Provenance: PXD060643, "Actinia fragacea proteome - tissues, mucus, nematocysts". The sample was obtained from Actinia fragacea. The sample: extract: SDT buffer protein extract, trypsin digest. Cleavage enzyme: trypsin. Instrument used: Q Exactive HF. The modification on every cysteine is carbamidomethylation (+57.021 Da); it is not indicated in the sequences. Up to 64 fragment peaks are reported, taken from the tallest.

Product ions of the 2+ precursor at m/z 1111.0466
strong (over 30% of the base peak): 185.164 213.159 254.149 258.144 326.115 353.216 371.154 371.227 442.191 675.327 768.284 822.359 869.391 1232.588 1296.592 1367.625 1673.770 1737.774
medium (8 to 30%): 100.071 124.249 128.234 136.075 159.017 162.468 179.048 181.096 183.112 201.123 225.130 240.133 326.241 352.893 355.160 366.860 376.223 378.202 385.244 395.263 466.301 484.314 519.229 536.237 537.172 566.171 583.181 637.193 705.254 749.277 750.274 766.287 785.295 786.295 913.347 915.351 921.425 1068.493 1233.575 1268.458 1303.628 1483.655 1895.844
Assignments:
ion	m/z
int IS-18	183.112
a2	185.164
int IS	201.123
b2	213.159
y2-18	258.144
b3	326.241
int ADAP	355.160
int PSAD	371.154
int IISA	385.244
b4-18	395.263
int PSADA	442.191
b5-18	466.301
b5	484.314
y6	675.327
y7	822.359
y16(2+)	869.391
y8	921.425
y9	1068.493
y11-64	1232.588
y11	1296.592
y12-64	1303.628
y12	1367.625
y16-64	1673.770
y16	1737.774
y18	1895.844
Call: VIISAPSADAPMFVM(ox)GVNEEK
Confidence: 0.90
Other candidates: none found
Elemental formula: C97H157N23O32S2; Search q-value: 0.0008